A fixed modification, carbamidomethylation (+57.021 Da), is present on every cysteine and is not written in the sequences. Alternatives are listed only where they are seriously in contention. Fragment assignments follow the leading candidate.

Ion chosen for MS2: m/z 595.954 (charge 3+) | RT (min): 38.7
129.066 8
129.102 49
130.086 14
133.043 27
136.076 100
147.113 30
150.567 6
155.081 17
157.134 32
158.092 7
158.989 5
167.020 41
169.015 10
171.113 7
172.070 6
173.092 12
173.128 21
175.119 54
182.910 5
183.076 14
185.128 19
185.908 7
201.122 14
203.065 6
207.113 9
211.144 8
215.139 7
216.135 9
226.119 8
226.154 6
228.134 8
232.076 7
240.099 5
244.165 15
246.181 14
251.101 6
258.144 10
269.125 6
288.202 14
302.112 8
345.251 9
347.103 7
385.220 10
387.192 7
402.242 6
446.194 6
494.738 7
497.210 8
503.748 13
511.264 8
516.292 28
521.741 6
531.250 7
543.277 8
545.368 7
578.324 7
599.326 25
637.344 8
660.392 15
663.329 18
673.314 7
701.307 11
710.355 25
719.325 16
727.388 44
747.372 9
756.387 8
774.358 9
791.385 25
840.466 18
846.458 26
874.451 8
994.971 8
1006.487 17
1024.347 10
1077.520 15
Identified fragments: 175.119: y1; 288.202: y2; 402.242: y3; 516.292: y4; 663.329: y5; 791.385: y6; 446.194: b4; 719.325: b7; 158.092: y1-NH3; 385.220: y3-NH3; 599.326: y5-CH4SO; 727.388: y6-CH4SO; 774.358: y6-NH3; 302.112: b6-NH3^2; 701.307: b7-H2O; 203.065: a2; 136.076: Imm-Y
Proposed sequence: DDSKSSVYLQM(ox)NNLR
Confidence in the match: very strong
Mods: oxidation on M11 | Backbone bonds with an ion: 8 of 14 | Observed mass: 1784.840 Da

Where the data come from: Enzyme used for proteolysis: trypsin. Setup: Q Exactive, HCD.